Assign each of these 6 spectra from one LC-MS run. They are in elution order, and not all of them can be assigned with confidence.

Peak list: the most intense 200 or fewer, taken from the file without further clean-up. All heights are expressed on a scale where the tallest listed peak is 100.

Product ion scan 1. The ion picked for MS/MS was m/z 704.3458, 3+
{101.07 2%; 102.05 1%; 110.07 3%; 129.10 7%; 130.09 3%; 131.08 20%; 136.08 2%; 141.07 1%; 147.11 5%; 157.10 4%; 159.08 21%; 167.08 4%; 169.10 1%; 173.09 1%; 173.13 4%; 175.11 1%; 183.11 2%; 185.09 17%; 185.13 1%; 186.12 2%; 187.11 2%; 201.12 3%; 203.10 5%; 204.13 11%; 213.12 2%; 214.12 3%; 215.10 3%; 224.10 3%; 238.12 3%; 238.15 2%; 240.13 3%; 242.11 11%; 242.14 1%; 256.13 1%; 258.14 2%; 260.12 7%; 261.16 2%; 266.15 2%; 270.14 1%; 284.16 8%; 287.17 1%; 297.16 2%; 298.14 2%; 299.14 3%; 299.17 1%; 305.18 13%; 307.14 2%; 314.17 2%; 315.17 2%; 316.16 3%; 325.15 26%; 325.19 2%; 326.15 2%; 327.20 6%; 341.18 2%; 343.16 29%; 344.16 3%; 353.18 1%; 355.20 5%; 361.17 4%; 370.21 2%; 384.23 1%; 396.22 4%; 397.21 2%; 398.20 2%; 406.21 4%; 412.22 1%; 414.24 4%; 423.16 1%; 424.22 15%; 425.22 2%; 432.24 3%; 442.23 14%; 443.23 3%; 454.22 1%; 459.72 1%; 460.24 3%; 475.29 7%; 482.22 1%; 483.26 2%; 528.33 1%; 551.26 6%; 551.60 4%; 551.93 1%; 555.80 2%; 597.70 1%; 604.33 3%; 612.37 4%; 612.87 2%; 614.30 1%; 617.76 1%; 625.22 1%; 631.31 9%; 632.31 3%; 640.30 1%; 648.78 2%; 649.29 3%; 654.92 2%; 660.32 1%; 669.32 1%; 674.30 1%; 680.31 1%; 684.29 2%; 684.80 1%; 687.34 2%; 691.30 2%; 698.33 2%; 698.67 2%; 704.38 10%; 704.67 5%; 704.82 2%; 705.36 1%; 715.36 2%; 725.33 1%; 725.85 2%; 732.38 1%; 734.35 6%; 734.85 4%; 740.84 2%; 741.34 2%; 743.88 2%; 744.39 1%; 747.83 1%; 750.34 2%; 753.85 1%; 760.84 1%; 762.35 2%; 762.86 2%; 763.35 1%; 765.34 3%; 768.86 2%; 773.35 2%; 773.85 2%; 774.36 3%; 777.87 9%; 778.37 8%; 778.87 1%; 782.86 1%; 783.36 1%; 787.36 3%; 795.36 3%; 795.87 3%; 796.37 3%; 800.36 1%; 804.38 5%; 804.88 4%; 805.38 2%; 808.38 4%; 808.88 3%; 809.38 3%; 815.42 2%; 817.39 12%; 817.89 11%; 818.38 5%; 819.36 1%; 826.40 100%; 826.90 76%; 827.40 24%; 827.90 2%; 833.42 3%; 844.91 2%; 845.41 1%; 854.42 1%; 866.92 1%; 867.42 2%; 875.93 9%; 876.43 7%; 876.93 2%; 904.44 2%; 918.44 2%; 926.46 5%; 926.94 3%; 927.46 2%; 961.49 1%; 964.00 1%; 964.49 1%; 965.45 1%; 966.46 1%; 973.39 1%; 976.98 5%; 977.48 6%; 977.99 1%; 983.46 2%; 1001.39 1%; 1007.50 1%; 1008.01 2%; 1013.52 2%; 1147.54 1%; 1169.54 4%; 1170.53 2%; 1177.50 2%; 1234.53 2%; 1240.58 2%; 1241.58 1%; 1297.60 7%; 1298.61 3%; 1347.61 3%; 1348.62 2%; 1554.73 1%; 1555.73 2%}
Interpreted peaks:
826.40  y17 2+
826.90  y17 2+ isotope
343.16  b4-H2O
827.40  y17 2+ 2nd isotope
159.08  b2
131.08  a2
185.09  internal-PS
442.23  b5-H2O
305.18  y3
817.39  y17-H2O 2+
242.11  b3-H2O
204.13  y2
817.89  y17-H2O 2+ isotope
875.93  y18 2+
777.87  y16 2+
284.16  internal-VPS
778.37  y16 2+ isotope
260.12  b3
876.43  y18 2+ isotope
129.10  y1-H2O
475.29  y5
1297.60  y13
734.35  y15 2+
977.48  y20 2+ isotope
926.46  y19 2+
147.11  y1
203.10  internal-TT
818.38  y17-H2O 2+ 2nd isotope
976.98  y20 2+
355.20  internal-PSGL
1169.54  y11
167.08  internal-PS-H2O
361.17  b4
734.85  y15 2+ isotope
157.10  internal-PS-CO
1298.61  y13 isotope
926.94  y19 2+ isotope
240.13  internal-SGL-H2O
201.12  y4-NH3 2+
460.24  b5
432.24  a5
344.16  b4-H2O isotope
604.33  y6
130.09  y1-NH3
443.23  b5-H2O isotope
187.11  y2-NH3
827.90  y17 2+ 3rd isotope
927.46  y19 2+ 2nd isotope
266.15  internal-VPS-H2O
483.26  internal-PSGLGA
101.07  Q immonium
698.67  parent-NH3 3+
876.93  y18 2+ 2nd isotope
867.42  y18-NH3 2+
815.42  y8-H2O
1555.73  y16 isotope
341.18  internal-VPSG
315.17  internal-SGLG
186.12  y2-H2O
725.85  y15-NH3 2+
1240.58  y12
1170.53  y11 isotope
258.14  internal-SGL
768.86  y16-H2O 2+
715.36  y7-NH3
732.38  y7
1241.58  y12 isotope
173.09  internal-AT
778.87  y16 2+ 2nd isotope
175.11  internal-TT-CO
412.22  internal-PSGLG
1554.73  y16
961.49  y9
866.92  y18-H2O 2+
640.30  y13-H2O 2+
102.05  E immonium
141.07  b2-H2O
299.17  internal-GLGA
977.99  y20 2+ 2nd isotope
287.17  y3-H2O
ID: SATTVPSGLGAGEQTQEGLTGK and a sodium ion in place of a proton (+21.982 Da), position not fixed by the fragments, 0.90

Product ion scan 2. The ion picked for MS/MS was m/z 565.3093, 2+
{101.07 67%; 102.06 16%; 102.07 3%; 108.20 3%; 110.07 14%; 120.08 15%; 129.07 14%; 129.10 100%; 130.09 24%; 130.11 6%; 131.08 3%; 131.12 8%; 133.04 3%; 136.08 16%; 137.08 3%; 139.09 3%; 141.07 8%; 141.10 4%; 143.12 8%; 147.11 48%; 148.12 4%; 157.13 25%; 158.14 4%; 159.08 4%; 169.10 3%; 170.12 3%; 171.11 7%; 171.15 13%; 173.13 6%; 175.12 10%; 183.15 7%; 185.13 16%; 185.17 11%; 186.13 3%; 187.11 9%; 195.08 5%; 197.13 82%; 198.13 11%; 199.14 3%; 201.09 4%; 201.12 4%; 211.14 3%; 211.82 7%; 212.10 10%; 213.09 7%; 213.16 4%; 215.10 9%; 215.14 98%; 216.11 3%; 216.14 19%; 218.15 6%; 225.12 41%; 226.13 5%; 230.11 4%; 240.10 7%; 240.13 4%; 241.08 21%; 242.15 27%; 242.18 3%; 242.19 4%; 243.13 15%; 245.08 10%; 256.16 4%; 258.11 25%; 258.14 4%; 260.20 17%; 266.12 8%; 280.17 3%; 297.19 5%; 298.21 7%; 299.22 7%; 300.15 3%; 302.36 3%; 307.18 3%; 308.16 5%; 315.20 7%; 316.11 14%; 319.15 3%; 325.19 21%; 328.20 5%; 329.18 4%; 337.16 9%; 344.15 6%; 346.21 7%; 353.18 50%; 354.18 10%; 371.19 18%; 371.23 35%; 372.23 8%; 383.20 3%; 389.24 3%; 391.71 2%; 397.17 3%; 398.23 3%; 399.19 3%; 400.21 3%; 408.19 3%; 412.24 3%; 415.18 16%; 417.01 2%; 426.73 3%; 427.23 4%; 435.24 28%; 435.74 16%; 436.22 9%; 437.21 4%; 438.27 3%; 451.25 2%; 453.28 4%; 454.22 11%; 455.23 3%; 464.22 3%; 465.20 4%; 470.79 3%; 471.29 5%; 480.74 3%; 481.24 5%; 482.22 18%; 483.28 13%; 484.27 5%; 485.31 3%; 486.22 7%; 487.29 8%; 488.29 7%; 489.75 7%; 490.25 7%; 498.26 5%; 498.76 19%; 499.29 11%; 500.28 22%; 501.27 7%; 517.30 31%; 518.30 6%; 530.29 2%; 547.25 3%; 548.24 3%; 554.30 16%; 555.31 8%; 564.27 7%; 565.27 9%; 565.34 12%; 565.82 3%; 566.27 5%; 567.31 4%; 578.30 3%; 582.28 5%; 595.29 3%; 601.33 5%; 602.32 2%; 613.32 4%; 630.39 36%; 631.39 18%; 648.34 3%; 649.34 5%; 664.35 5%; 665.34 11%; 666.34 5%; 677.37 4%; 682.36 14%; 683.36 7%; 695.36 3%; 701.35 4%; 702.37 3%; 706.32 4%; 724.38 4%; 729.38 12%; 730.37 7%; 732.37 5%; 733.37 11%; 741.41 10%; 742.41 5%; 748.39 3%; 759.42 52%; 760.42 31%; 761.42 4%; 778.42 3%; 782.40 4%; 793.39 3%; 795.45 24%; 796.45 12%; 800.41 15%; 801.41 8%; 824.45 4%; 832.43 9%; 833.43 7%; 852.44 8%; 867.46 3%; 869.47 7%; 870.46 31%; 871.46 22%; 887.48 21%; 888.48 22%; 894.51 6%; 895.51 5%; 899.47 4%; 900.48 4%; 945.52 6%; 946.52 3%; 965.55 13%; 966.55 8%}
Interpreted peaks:
129.10  y1-H2O
215.14  a2
101.07  Q immonium
759.42  y6
353.18  b3-H2O
147.11  y1
225.12  b2-H2O
517.30  y4
760.42  y6 isotope
870.46  y7-NH3
435.24  y7-H2O 2+
130.09  y1-NH3
888.48  y7 isotope
500.28  y4-NH3
871.46  y7-NH3 isotope
887.48  y7
216.14  a2 isotope
482.22  b4-H2O
371.19  b3
260.20  y2
102.06  a1
435.74  y7-H2O 2+ isotope
243.13  b2
499.29  y4-H2O
741.41  y6-H2O
869.47  y7-H2O
501.27  y4-NH3 isotope
130.11  y1-H2O isotope
518.30  y4 isotope
742.41  y6-H2O isotope
484.27  internal-LQEL
226.13  b2-H2O isotope
613.32  b5
761.42  y6 2nd isotope
148.12  y1 isotope
242.19  y2-H2O
307.18  y5-NH3 2+
389.24  y3
102.07  Q immonium isotope
ID: ELQELQT(+27.99)IK, 0.90

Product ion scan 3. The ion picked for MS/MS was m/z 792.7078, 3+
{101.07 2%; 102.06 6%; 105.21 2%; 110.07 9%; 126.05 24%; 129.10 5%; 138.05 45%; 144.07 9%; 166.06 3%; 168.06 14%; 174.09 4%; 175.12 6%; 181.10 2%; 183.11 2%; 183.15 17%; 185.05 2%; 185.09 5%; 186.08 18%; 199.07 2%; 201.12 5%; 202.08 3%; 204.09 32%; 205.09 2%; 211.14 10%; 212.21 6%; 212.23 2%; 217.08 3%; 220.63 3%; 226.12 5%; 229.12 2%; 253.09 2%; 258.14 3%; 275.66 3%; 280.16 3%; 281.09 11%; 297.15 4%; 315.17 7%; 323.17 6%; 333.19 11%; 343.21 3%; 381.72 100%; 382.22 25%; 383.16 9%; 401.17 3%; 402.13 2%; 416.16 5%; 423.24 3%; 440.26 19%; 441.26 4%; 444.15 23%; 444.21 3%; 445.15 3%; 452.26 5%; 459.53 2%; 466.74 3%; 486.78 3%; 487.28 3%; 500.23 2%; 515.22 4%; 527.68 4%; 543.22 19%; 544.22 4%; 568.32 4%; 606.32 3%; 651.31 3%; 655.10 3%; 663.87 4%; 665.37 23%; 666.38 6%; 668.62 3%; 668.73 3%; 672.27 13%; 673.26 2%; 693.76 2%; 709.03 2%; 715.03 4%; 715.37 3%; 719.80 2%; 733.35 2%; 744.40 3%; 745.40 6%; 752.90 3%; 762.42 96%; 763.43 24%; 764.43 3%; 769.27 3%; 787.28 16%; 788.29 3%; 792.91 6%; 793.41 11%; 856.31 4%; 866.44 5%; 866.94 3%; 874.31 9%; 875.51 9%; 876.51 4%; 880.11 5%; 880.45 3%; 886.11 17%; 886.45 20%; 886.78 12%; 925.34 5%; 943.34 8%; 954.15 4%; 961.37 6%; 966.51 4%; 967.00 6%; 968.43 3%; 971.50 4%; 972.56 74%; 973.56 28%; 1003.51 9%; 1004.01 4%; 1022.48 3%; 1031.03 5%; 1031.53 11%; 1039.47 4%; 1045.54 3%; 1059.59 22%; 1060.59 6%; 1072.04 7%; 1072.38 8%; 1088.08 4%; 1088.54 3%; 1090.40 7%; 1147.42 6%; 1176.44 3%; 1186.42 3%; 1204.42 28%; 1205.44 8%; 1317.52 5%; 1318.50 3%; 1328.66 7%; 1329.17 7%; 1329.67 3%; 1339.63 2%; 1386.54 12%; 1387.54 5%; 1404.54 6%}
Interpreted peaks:
381.72  y7 2+
762.42  y7
972.56  y9
973.56  y9 isotope
1204.42  b11
382.22  y7 2+ isotope
763.43  y7 isotope
665.37  y6
444.15  b3
1059.59  y10
543.22  b4
440.26  y4
183.15  internal-PL-CO
787.28  b6
672.27  b5
1386.54  b13-H2O
281.09  b2
333.19  y6 2+
211.14  internal-PL
110.07  H immonium
875.51  y8
874.31  b7
1205.44  b11 isotope
943.34  b8-H2O
1090.40  b9
315.17  internal-GGLS
666.38  y6 isotope
1060.59  y10 isotope
1404.54  b13
745.40  y7-NH3
323.17  internal-PPQ
102.06  E immonium
1147.42  b10
175.12  y1
1317.52  b12
185.09  internal-SP
1387.54  b13-H2O isotope
201.12  internal-LS
416.16  a3
226.12  internal-PQ
876.51  y8 isotope
856.31  b7-H2O
441.26  y4 isotope
568.32  y5
544.22  b4 isotope
515.22  a4
1186.42  b11-H2O
258.14  internal-GLS
166.06  b1
445.15  b3 isotope
1318.50  b12 isotope
1176.44  a11
220.63  y4 2+
486.78  y9 2+
217.08  internal-SE
769.27  b6-H2O
423.24  y4-NH3
487.28  y9 2+ isotope
788.29  b6 isotope
764.43  y7 2nd isotope
343.21  y3
229.12  internal-VE
183.11  internal-LS-H2O
199.07  internal-SE-H2O
253.09  a2
673.26  b5 isotope
101.07  Q immonium
ID: (+27.99)-HDYVEDSSEGGLSPLPPQPPAR, 0.80

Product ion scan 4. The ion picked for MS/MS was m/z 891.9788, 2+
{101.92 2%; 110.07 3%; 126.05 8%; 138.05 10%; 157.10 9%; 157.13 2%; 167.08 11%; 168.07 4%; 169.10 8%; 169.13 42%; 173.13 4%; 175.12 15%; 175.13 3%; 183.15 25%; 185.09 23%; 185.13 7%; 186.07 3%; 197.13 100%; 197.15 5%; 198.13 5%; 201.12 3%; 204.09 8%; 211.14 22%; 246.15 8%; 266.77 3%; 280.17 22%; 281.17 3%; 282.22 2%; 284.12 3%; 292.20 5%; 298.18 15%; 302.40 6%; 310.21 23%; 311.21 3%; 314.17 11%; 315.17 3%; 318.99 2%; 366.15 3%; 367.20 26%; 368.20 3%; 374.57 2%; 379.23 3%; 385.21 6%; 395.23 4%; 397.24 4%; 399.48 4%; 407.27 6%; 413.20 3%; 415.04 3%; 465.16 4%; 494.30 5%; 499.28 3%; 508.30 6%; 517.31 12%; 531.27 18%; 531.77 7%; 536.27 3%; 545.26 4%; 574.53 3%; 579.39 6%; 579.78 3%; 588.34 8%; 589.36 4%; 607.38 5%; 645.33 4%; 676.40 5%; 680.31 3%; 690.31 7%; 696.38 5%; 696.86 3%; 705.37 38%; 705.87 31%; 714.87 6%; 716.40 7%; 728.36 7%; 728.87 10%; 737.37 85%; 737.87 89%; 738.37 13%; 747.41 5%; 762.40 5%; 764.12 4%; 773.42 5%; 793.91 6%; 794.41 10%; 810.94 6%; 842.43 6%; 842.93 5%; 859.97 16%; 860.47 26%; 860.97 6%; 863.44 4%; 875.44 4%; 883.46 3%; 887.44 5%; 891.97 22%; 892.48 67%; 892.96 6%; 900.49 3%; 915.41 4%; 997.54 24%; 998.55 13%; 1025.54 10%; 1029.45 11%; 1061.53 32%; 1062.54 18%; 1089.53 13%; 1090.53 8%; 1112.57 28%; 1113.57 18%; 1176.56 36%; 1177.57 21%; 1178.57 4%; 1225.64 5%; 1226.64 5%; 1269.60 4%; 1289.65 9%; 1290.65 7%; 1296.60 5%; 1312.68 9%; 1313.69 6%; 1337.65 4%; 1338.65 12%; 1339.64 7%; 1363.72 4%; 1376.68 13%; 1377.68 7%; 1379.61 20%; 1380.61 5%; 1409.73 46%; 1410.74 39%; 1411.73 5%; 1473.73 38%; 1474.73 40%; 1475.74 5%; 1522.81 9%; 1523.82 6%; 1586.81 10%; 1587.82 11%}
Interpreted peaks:
197.13  b2
737.87  y14 2+ isotope
737.37  y14 2+
1409.73  y14-CH4SO
169.13  a2
1474.73  y14 isotope
1410.74  y14-CH4SO isotope
1473.73  y14
705.37  y14-CH4SO 2+
1176.56  y11
705.87  y14-CH4SO 2+ isotope
1112.57  y11-CH4SO
860.47  parent-CH4SO 2+ isotope
310.21  b3
280.17  internal-LPS-H2O
891.97  parent 2+
1177.57  y11 isotope
1113.57  y11-CH4SO isotope
859.97  parent-CH4SO 2+
175.12  y1
298.18  internal-LPS
1089.53  y10
738.37  y14 2+ 2nd isotope
1376.68  y13
517.31  y5
1587.82  y15 isotope
1025.54  y10-CH4SO
794.41  y15 2+ isotope
728.87  y14-NH3 2+
1586.81  y15
1289.65  y12
1522.81  y15-CH4SO
1312.68  y13-CH4SO
1090.53  y10 isotope
588.34  y6
246.15  y2
1377.68  y13 isotope
1290.65  y12 isotope
728.36  y14-H2O 2+
716.40  y7
385.21  internal-PSLS
1523.82  y15-CH4SO isotope
1313.69  y13-CH4SO isotope
407.27  b4
842.43  y16 2+
579.39  a6
793.91  y15 2+
508.30  internal-PLPSL
860.97  parent-CH4SO 2+ 2nd isotope
842.93  y16 2+ isotope
1475.74  y14 2nd isotope
676.40  b7-H2O
1226.64  y12-CH4SO isotope
292.20  b3-H2O
198.13  b2 isotope
1225.64  y12-CH4SO
1411.73  y14-CH4SO 2nd isotope
607.38  b6
494.30  b5
863.44  y8
395.23  internal-PLPS
545.26  y10 2+
589.36  b6-H2O
645.33  y12 2+
1178.57  y11 2nd isotope
883.46  parent-NH3 2+
311.21  b3 isotope
281.17  internal-LPS-H2O isotope
536.27  y10-H2O 2+
579.78  y11-H2O 2+
282.22  a3
ID: VPLPSLSPT(+27.99)M(+15.99)QAGTIAR, 0.65 / VPLPSLS(+27.99)PTM(+15.99)QAGTIAR, 0.25

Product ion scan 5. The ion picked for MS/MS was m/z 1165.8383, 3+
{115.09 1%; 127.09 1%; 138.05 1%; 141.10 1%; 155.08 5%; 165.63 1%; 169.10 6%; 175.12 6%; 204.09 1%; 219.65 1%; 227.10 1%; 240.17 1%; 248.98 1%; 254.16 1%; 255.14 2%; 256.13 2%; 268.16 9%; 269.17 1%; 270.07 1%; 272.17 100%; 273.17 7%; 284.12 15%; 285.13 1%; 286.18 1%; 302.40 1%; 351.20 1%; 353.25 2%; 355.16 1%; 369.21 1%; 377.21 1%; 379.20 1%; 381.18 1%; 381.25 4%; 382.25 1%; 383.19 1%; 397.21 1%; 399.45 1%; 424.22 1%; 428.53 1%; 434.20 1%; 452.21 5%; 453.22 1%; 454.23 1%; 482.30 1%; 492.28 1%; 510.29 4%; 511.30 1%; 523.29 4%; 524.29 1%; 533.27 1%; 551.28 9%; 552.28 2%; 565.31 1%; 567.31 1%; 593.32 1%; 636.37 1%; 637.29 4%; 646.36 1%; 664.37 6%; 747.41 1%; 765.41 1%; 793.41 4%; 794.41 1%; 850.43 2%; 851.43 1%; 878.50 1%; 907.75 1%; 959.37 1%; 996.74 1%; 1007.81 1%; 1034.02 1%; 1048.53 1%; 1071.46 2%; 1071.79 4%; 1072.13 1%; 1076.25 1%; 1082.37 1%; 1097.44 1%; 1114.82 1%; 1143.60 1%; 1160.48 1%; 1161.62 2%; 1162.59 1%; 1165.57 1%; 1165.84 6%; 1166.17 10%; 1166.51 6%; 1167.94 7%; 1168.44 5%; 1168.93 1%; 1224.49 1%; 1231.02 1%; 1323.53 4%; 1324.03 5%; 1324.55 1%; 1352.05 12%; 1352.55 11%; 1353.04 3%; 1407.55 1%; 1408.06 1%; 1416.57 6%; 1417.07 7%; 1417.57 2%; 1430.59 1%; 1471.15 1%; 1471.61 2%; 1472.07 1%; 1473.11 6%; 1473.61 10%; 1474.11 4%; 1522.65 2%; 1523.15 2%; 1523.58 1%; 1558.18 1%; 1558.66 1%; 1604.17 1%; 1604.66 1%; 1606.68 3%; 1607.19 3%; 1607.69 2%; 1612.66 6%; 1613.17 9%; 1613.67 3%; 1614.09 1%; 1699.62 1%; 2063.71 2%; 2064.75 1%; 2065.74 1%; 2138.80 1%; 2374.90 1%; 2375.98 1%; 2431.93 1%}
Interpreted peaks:
272.17  y2
284.12  b3
1352.05  y23 2+
1352.55  y23 2+ isotope
1166.17  parent 3+ isotope
1473.61  y25 2+ isotope
1613.17  b29 2+ isotope
551.28  b6
268.16  internal-PAV
1167.94  y19 2+
273.17  y2 isotope
1417.07  y24 2+ isotope
175.12  y1
1165.84  parent 3+
1166.51  parent 3+ 2nd isotope
1612.66  b29 2+
1416.57  y24 2+
1473.11  y25 2+
664.37  b7
169.10  internal-PA
452.21  b5
1324.03  y22 2+ isotope
1168.44  y19 2+ isotope
155.08  b2
1474.11  y25 2+ 2nd isotope
793.41  b8
637.29  y5
510.29  internal-PAVLE
1323.53  y22 2+
523.29  a6
1071.79  y28 3+ isotope
381.25  internal-PAVL
1606.68  y28 2+
1607.19  y28 2+ isotope
1353.04  y23 2+ 2nd isotope
1613.67  b29 2+ 2nd isotope
1523.15  y26 2+ isotope
256.13  a3
255.14  y2-NH3
1417.57  y24 2+ 2nd isotope
1071.46  y28 3+
1161.62  b12
850.43  b9
1607.69  y28 2+ 2nd isotope
1522.65  y26 2+
552.28  b6 isotope
381.18  b4
1072.13  y28 3+ 2nd isotope
636.37  a7
567.31  internal-PAVLEG
285.13  b3 isotope
424.22  a5
254.16  y2-H2O
765.41  a8
1324.55  y22 2+ 2nd isotope
1224.49  y20 2+
397.21  internal-EPAV
511.30  internal-PAVLE isotope
1604.17  b29-NH3 2+
1558.66  y27 2+ isotope
141.10  internal-PA-CO
434.20  b5-H2O
1143.60  b12-H2O
1604.66  b29-NH3 2+ isotope
524.29  a6 isotope
127.09  a2
1523.58  y13-H2O
851.43  b9 isotope
1408.06  y24-H2O 2+ isotope
382.25  internal-PAVL isotope
1097.44  y9
1168.93  y19 2+ 2nd isotope
1558.18  y27 2+
269.17  internal-PAV isotope
794.41  b8 isotope
1407.55  y24-H2O 2+
646.36  b7-H2O
1048.53  b11
369.21  internal-GPTL
533.27  b6-H2O
355.16  internal-GEPA
959.37  y16 2+
453.22  b5 isotope
227.10  internal-EP
ID: PGEPAVLEGPTLPC(+57.02)C(+57.02)YGRGEEESEEDSYDPR, 0.90

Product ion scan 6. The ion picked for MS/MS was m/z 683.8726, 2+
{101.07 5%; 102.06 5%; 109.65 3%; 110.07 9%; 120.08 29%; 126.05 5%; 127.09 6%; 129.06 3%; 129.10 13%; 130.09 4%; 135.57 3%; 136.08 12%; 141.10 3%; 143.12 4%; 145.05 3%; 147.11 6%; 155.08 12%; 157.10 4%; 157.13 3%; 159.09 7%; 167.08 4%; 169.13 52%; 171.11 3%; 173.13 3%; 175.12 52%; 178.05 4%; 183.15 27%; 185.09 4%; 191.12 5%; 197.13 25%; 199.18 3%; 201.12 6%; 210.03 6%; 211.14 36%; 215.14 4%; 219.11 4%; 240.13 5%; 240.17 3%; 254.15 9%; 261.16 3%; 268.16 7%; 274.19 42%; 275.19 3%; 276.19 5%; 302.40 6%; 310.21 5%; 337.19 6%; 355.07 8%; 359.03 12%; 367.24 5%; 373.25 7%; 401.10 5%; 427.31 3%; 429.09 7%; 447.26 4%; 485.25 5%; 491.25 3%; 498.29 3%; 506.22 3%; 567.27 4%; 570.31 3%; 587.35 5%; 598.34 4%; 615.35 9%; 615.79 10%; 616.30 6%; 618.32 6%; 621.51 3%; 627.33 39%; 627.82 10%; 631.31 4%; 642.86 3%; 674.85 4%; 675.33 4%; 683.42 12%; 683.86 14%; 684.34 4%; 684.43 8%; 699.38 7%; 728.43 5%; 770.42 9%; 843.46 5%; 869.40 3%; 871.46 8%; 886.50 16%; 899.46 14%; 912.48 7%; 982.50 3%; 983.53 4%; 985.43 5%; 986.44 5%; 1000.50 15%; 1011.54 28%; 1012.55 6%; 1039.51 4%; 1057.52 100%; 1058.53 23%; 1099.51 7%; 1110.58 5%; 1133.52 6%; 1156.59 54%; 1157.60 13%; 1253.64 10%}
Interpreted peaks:
1057.52  y9
1156.59  y10
169.13  internal-PV-CO
175.12  y1
627.33  y11 2+
211.14  b2
120.08  F immonium
183.15  a2
197.13  internal-PV
1058.53  y9 isotope
1000.50  y8
899.46  y7
683.86  parent 2+
129.10  internal-VG-CO
1157.60  y10 isotope
136.08  Y immonium
1253.64  y11
627.82  y11 2+ isotope
770.42  y6
254.15  internal-PVG
699.38  y5
618.32  y11-H2O 2+
310.21  b3
485.25  y3
367.24  b4
215.14  internal-TL
157.10  internal-VG
1039.51  y9-H2O
598.34  y4
674.85  parent-H2O 2+
982.50  y8-H2O
ID: LPVGTT(+27.99)ATLYFR, 0.75 / LPVGT(+27.99)TATLYFR, 0.15

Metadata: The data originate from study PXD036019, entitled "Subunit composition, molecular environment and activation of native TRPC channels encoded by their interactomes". The study covers Mus musculus and Rattus norvegicus. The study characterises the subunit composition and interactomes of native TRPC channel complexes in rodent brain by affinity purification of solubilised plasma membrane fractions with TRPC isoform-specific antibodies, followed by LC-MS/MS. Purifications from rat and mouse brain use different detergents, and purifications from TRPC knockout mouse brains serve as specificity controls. Brain plasma membrane-enriched fractions solubilised in ComplexioLyte CL-47 or CL-91; anti-TRPC antibody affinity purification on Dynabeads; SDS-PAGE, lanes split at 50 kDa, in-gel tryptic digest; nanoLC C18, positive-mode DDA on LTQ Orbitrap XL or Q Exactive HF-X. The sample: material: brain plasma membrane-enriched fraction; genotype: TRPC1 knockout; treatment: affinity purification with anti-TRPC1 antibodies (1A+1B); extract: solubilised in ComplexioLyte CL-91. Proteins were cut into peptides with trypsin.